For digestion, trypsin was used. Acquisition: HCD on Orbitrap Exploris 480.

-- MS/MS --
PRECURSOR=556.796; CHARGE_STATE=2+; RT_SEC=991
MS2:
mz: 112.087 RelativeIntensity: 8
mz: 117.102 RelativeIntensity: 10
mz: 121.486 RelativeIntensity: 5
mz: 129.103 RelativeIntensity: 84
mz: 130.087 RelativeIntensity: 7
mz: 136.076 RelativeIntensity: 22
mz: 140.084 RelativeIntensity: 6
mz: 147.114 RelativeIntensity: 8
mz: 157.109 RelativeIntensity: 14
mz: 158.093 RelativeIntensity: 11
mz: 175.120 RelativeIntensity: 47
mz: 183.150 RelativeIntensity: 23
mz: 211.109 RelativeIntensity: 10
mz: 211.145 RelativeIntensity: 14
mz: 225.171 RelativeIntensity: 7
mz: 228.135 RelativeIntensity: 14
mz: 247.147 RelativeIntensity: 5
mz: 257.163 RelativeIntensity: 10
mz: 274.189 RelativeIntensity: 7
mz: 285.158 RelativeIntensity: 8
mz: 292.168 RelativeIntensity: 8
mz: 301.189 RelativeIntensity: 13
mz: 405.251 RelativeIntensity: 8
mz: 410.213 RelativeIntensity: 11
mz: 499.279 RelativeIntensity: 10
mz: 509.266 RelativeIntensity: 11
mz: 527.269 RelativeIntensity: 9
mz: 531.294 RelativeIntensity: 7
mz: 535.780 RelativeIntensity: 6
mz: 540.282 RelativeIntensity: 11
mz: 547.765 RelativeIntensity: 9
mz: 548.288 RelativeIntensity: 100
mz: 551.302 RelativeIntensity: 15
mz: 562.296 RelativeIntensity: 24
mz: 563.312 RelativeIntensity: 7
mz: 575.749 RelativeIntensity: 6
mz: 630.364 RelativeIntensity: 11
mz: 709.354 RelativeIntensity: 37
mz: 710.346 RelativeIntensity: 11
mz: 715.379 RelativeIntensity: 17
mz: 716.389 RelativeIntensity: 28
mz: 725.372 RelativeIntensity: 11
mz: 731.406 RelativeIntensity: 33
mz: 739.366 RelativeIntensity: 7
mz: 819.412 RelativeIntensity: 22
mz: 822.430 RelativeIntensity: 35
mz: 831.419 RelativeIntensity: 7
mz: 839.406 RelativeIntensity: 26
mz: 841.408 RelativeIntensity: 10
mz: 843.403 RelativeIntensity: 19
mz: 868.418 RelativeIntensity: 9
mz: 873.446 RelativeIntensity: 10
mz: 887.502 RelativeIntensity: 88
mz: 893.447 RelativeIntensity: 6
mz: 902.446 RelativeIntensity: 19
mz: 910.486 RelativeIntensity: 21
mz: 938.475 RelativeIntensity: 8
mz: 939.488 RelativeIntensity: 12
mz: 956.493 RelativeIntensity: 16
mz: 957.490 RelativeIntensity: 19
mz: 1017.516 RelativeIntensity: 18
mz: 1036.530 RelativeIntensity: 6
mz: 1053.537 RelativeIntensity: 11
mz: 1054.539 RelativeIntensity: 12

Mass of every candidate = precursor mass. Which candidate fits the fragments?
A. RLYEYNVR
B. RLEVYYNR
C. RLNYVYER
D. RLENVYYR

The answer is A. Match counts for b and y ions: 9 for A, 4 for B, 4 for C and 4 for D.

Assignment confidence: fairly confident, 90%
Assigned peaks: 112.087 (immonium R-NH3); 136.076 (immonium Y); 157.109 (y_1-H2O+); 158.093 (y_1-NH3+); 175.120 (y_1+); 257.163 (y_2-NH3+); 274.189 (y_2+); 548.288 (parent-NH3++); 551.302 (y_4+); 562.296 (b_4+); 725.372 (b_5+); 839.406 (b_6+); 843.403 (y_6+); 910.486 (a_7+); 938.475 (b_7+); 956.493 (y_7+); 957.490 (y_7+ isotope)